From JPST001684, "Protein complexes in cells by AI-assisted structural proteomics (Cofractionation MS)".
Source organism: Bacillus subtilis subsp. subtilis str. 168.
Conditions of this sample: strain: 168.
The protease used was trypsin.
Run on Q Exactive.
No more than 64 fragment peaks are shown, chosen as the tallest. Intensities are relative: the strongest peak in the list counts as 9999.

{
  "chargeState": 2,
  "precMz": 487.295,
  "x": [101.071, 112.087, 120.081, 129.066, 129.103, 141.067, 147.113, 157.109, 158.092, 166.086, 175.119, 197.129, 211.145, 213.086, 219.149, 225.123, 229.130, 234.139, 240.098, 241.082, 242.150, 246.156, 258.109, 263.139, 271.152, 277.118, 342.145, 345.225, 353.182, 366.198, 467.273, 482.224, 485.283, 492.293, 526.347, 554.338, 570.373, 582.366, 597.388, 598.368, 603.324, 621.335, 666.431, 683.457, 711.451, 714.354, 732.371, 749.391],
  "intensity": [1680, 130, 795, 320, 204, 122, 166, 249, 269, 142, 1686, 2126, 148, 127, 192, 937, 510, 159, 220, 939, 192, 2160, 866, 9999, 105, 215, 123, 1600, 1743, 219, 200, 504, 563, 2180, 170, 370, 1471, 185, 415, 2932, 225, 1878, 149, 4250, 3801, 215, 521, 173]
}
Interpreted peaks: R-NH3 immonium 112.087, F immonium 120.081, y1+ 166.086, b4-H2O++ 234.139, y2+ 263.139, b2+ 271.152, b4-H2O+ 467.273, b4+ 485.283, a5+ 570.373, b5+ 598.368, a6+ 683.457, b6+ 711.451
Ranking:
1. RNITILPF	confident, 98%
Mods: none | Chemical formula: C46H76N12O11 | Calculated monoisotopic mass: 972.5757 Da | Matched intensity: 51% | Backbone bonds with an ion: 5 of 7 | Protein: UDP-N-acetylmuramate--L-alanine ligase (murC, P40778) | Position in protein: 46-53 | Protein's organism: Bacillus subtilis | Cleavage: one end was not made by the enzyme